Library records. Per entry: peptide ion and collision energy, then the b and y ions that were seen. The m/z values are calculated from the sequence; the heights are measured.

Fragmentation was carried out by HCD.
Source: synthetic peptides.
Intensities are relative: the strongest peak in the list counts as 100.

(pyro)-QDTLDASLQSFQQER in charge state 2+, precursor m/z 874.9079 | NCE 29
* 175.119 (Intensität 19) [y1]
* 304.162 (Intensität 13) [y2]
* 328.114 (Intensität 20) [b3]
* 432.220 (Intensität 23) [y3]
* 441.198 (Intensität 54) [b4]
* 556.225 (Intensität 100) [b5]
* 560.279 (Intensität 31) [y4]
* 627.262 (Intensität 34) [b6]
* 707.347 (Intensität 29) [y5]
* 714.294 (Intensität 15) [b7]
* 794.379 (Intensität 98) [y6]
* 922.438 (Intensität 87) [y7]
* 1035.522 (Intensität 56) [y8]
* 1122.554 (Intensität 88) [y9]
* 1193.591 (Intensität 38) [y10]
* 1308.618 (Intensität 35) [y11]

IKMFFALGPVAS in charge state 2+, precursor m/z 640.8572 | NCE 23
* 106.050 (Intensität 10) [y1]
* 177.087 (Intensität 70) [y2]
* 242.186 (Intensität 24) [b2]
* 373.208 (Intensität 24) [y4]
* 430.230 (Intensität 100) [y5]
* 454.757 (Intensität 2) [b8(2+)]
* 503.283 (Intensität 10) [b9(2+)]
* 520.295 (Intensität 14) [b4]
* 543.314 (Intensität 29) [y6]
* 552.817 (Intensität 26) [b10(2+)]
* 584.315 (Intensität 2) [y11(2+)]
* 588.336 (Intensität 35) [b11(2+)]
* 614.351 (Intensität 34) [y7]
* 667.364 (Intensität 31) [b5]
* 738.401 (Intensität 31) [b6]
* 761.419 (Intensität 17) [y8]
* 851.485 (Intensität 75) [b7]
* 908.506 (Intensität 25) [b8]
* 1005.559 (Intensität 2) [b9]
* 1039.528 (Intensität 11) [y10]
* 1104.627 (Intensität 56) [b10]
* 1167.623 (Intensität 2) [y11]
* 1175.665 (Intensität 5) [b11]

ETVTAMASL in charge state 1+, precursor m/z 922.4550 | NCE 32
* 219.134 (Intensität 50) [y2]
* 231.098 (Intensität 61) [b2]
* 290.171 (Intensität 33) [y3]
* 431.214 (Intensität 53) [b4]
* 502.251 (Intensität 100) [b5]
* 633.291 (Intensität 56) [b6]

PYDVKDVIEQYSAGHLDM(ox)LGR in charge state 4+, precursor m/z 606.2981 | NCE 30
* 175.119 (Intensität 6) [y1]
* 261.123 (Intensität 22) [b2]
* 359.674 (Intensität 10) [b6(2+)]
* 376.150 (Intensität 28) [b3]
* 409.208 (Intensität 33) [b7(2+)]
* 429.219 (Intensität 18) [y7(2+)]
* 457.729 (Intensität 20) [y8(2+)]
* 465.750 (Intensität 22) [b8(2+)]
* 475.219 (Intensität 13) [b4]
* 492.260 (Intensität 10) [y4]
* 493.248 (Intensität 21) [y9(2+)]
* 530.271 (Intensität 19) [b9(2+)]
* 536.764 (Intensität 85) [y10(2+)]
* 568.274 (Intensität 20) [b15(3+)]
* 594.301 (Intensität 17) [b10(2+)]
* 607.287 (Intensität 30) [y5]
* 618.296 (Intensität 91) [y11(2+)]
* 649.991 (Intensität 25) [y17(3+)]
* 682.325 (Intensität 45) [y12(2+)]
* 683.014 (Intensität 15) [y18(3+)]
* 718.341 (Intensität 13) [b6]
* 720.371 (Intensität 33) [y6]
* 721.356 (Intensität 85) [y19(3+)]
* 746.846 (Intensität 100) [y13(2+)]
* 775.711 (Intensität 76) [y20(3+)]
* 803.388 (Intensität 31) [y14(2+)]
* 817.409 (Intensität 37) [b7]
* 852.922 (Intensität 12) [y15(2+)]
* 857.430 (Intensität 13) [y7]
* 910.436 (Intensität 24) [y16(2+)]
* 914.451 (Intensität 19) [y8]
* 930.493 (Intensität 11) [b8]
* 1059.536 (Intensität 10) [b9]

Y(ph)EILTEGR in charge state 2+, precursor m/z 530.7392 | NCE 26
* 175.119 (Intensität 2) [y1]
* 232.140 (Intensität 15) [y2]
* 288.161 (Intensität 8) [y5(2+)]
* 344.703 (Intensität 1) [y6(2+)]
* 361.183 (Intensität 20) [y3]
* 373.080 (Intensität 100) [b2]
* 462.231 (Intensität 84) [y4]
* 486.164 (Intensität 36) [b3]
* 575.315 (Intensität 98) [y5]
* 599.248 (Intensität 6) [b4]
* 688.399 (Intensität 67) [y6]
* 700.295 (Intensität 2) [b5]
* 817.441 (Intensität 3) [y7]

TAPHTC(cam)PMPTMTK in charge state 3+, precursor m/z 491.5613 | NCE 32
* 147.113 (Intensität 27) [y1]
* 173.092 (Intensität 31) [b2]
* 248.160 (Intensität 20) [y2]
* 289.154 (Intensität 9) [y5(2+)]
* 334.645 (Intensität 10) [b6(2+)]
* 379.201 (Intensität 17) [y3]
* 383.171 (Intensität 15) [b7(2+)]
* 403.201 (Intensität 4) [y7(2+)]
* 407.204 (Intensität 2) [b4]
* 480.249 (Intensität 14) [y4]
* 577.301 (Intensität 100) [y5]
* 602.270 (Intensität 15) [y10(2+)]
* 650.796 (Intensität 17) [y11(2+)]
* 668.282 (Intensität 31) [b6]
* 686.315 (Intensität 1) [y12(2+)]
* 708.342 (Intensität 5) [y6]
* 765.335 (Intensität 1) [b7]
* 805.395 (Intensität 16) [y7]
* 896.375 (Intensität 2) [b8]
* 965.425 (Intensität 5) [y8]
* 1066.473 (Intensität 13) [y9]

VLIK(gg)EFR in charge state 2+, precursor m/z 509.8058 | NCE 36
* 175.119 (Intensität 10) [y1]
* 213.160 (Intensität 28) [b2]
* 322.187 (Intensität 23) [y2]
* 347.188 (Intensität 3) [y4(2+)]
* 403.730 (Intensität 9) [y5(2+)]
* 451.230 (Intensität 20) [y3]
* 460.272 (Intensität 2) [y6(2+)]
* 693.368 (Intensität 75) [y4]
* 806.452 (Intensität 100) [y5]
* 919.536 (Intensität 29) [y6]

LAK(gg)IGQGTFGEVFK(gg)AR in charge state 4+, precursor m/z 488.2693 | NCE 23
* 175.119 (Intensität 9) [y1]
* 185.128 (Intensität 40) [b2]
* 214.137 (Intensität 2) [b3(2+)]
* 244.651 (Intensität 7) [y3(2+)]
* 246.156 (Intensität 24) [y2]
* 270.679 (Intensität 3) [b4(2+)]
* 299.190 (Intensität 3) [b5(2+)]
* 318.185 (Intensität 44) [y4(2+)]
* 356.526 (Intensität 4) [y8(3+)]
* 363.219 (Intensität 16) [b6(2+)]
* 367.719 (Intensität 22) [y5(2+)]
* 390.208 (Intensität 7) [y9(3+)]
* 391.730 (Intensität 4) [b7(2+)]
* 427.266 (Intensität 20) [b3]
* 432.240 (Intensität 7) [y6(2+)]
* 442.253 (Intensität 4) [b8(2+)]
* 451.902 (Intensität 6) [y11(3+)]
* 460.751 (Intensität 21) [y7(2+)]
* 470.909 (Intensität 4) [y12(3+)]
* 508.604 (Intensität 2) [y13(3+)]
* 515.788 (Intensität 4) [b9(2+)]
* 534.285 (Intensität 53) [y8(2+)]
* 540.350 (Intensität 17) [b4]
* 544.298 (Intensität 5) [b10(2+)]
* 584.809 (Intensität 18) [y9(2+)]
* 589.316 (Intensität 29) [y14(3+)]
* 597.372 (Intensität 11) [b5]
* 608.820 (Intensität 28) [b11(2+)]
* 612.995 (Intensität 37) [y15(3+)]
* 613.320 (Intensität 100) [y10(2+)]
* 635.362 (Intensität 93) [y4]
* 658.354 (Intensität 8) [b12(2+)]
* 677.349 (Intensität 5) [y11(2+)]
* 705.860 (Intensität 15) [y12(2+)]
* 725.430 (Intensität 8) [b6]
* 734.431 (Intensität 25) [y5]
* 762.402 (Intensität 7) [y13(2+)]
* 782.452 (Intensität 3) [b7]
* 863.473 (Intensität 6) [y6]
* 920.495 (Intensität 13) [y7]